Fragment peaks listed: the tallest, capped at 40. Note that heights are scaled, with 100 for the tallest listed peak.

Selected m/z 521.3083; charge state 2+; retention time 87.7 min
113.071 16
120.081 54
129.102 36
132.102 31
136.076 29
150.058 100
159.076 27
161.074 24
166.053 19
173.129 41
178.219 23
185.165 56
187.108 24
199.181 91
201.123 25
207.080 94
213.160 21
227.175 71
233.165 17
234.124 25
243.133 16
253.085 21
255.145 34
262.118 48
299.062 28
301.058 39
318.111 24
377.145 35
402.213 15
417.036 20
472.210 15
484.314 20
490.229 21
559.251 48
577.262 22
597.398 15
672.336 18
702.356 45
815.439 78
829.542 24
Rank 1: LLINSVFHV 99%
PTMs: none
Formula: C50H80N12O12
Calculated mass: 1040.6019 Da
Explained intensity: 27%
Measured neutral mass: 1040.602 Da
Order taken from the database: N4-V6, H8-V9
Peaks accounted for: 255.145 [y2+] | 402.213 [y3+] | 702.356 [y6+] | 815.439 [y7+] | 227.175 [b2+] | 199.181 [a2+] | 120.081 [immonium F]

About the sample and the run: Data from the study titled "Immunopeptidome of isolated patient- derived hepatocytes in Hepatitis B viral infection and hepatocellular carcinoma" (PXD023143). organism=Homo sapiens. Conditions of this sample: extract: HLA-I bound peptides (immunoprecipitation). Take into account that no protease digestion was applied to these peptides. Instrument: Orbitrap Fusion Lumos; fragmentation: HCD.